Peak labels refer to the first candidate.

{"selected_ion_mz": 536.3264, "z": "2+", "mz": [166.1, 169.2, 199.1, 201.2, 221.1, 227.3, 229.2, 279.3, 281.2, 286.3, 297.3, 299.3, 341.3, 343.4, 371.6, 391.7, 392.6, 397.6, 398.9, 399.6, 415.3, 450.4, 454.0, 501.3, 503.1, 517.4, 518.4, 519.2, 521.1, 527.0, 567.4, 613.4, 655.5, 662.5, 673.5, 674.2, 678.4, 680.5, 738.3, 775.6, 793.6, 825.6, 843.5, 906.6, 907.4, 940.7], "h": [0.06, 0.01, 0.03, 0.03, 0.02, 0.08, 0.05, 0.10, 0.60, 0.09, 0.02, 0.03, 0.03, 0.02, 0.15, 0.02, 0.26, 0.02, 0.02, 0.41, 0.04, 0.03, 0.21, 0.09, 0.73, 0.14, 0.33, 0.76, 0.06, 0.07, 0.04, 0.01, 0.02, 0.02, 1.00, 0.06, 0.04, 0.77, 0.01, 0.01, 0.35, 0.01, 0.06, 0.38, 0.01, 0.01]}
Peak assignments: 166.1 = y1 +F, 279.3 = y2 +L, 392.6 = y3 +I, 673.5 = y6 +PAI, 843.5 = y8 +GI, 229.2 = b2 +DL, 286.3 = b3 +G, 567.4 = b6 +IPA, 680.5 = b7 +I, 793.6 = b8 +I, 906.6 = b9 +L, 655.5 = y6-H2O, 775.6 = b8-H2O, 201.2 = a2, 907.4 = b9 13C
First choice: DLGIPAIILF
Posterior probability: 99%
Modified residues: none; Monoisotopic mass: 1070.6376 Da; Error: +0.6 ppm; Intensity explained: 44%; Backbone bonds with an ion: 7 of 9; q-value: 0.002; Species: Synechocystis sp.; Observed mass: 1070.638 Da; Peptide ends: one end was not made by the enzyme

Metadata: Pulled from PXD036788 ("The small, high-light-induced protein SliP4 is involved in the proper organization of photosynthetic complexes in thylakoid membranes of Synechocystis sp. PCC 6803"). Source organism: Synechocystis sp. PCC 6803. Protease: trypsin. Instrument of acquisition: LTQ Orbitrap Velos. Fragment m/z values are accurate only to about 0.5.